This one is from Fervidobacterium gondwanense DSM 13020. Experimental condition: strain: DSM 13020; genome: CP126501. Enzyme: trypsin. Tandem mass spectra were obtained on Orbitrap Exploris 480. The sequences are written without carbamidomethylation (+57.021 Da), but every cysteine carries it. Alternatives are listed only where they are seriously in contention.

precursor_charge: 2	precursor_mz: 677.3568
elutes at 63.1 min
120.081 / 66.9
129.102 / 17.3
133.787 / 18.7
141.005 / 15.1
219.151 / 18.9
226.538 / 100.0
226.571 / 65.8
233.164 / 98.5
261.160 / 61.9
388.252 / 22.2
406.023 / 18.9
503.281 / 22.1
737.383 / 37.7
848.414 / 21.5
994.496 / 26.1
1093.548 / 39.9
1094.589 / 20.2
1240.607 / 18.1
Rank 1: IFVEQAYDLGAK
Confidence: near certain, 99%
Modifications: none
Chemical formula: C63H96N14O19
Precursor error: +1.1 ppm
Explained intensity: 63%
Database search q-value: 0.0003
Source protein: Aminopeptidase (SAMN02745226_01579, A0A1M7T615)
Residues: 40-51
Measured neutral mass: 1352.699 Da
Order not fixed by the main ion series: E4-Q5, A6-Y7, L9-K12
Ion assignments: y4 388.252, y5 503.281, y7 737.383, y9 994.496, y10 1093.548, y11 1240.607, b2 261.160, y1-18 129.102, y8-17 848.414, a2 233.164, F immonium 120.081